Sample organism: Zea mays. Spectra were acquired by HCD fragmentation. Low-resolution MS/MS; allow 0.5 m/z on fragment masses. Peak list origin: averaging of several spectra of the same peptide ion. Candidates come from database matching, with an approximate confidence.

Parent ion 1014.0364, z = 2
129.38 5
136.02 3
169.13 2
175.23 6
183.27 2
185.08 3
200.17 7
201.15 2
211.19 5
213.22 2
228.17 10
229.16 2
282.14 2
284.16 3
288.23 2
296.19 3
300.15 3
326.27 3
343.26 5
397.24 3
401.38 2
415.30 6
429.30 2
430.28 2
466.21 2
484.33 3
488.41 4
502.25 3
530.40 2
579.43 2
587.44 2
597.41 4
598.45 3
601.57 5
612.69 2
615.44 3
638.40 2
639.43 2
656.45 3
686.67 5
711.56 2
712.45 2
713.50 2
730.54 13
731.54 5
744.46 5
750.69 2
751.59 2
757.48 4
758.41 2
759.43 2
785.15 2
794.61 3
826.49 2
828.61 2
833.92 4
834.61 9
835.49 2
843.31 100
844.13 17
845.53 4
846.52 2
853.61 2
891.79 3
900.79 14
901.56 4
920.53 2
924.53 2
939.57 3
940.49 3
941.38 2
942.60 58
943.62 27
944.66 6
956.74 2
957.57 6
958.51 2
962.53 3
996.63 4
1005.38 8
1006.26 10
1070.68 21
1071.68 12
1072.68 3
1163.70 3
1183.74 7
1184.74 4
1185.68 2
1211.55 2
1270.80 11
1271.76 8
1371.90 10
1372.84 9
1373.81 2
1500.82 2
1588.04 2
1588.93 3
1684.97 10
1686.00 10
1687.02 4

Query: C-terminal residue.
Arginine, R.

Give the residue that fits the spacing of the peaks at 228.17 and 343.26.
Delta = 115.09; match: aspartate (D) (residue mass 115.03).

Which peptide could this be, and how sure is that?
NLDPSETSLKPDELSLLR (prob. 0.99)

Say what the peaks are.
175.23: y1+
288.23: y2+
401.38: y3+
488.41: y4+
601.57: y5+
730.54: y6+
845.53: y7+
942.60: y8+
1070.68: y9+
1183.74: y10+
1270.80: y11+
1371.90: y12+
1500.82: y13+
1588.04: y14+
794.61: y14++
1684.97: y15+
843.31: y15++
900.79: y16++
228.17: b2+
343.26: b3+
656.45: b6+
757.48: b7+
957.57: b9+
712.45: y6-H2O+
924.53: y8-H2O+
211.19: b2-NH3+
326.27: b3-NH3+
638.40: b6-H2O+
826.49: b8-H2O+
939.57: b9-H2O+
200.17: a2+
1005.38: prec-H2O++
731.54: y6+ 13C
758.41: b7+ 13C
846.52: y7+ 13C
943.62: y8+ 13C
958.51: b9+ 13C
1071.68: y9+ 13C
1184.74: y10+ 13C
1271.76: y11+ 13C
1372.84: y12+ 13C
1686.00: y15+ 13C

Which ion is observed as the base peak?
Peak at m/z 843.31, assigned y15++: the last 15 residues (PSETSLKPDELSLLR), charge 2+.

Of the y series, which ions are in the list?
y1, y2, y3, y4, y5, y6, y7, y8, y9, y10, y11, y12, y13, y14, y15 and y16.

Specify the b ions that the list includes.
b2, b3, b6, b7 and b9.

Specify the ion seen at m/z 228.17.
The ion at m/z 228.17 is b2+, corresponding to the first 2 residues (NL), charge 1+.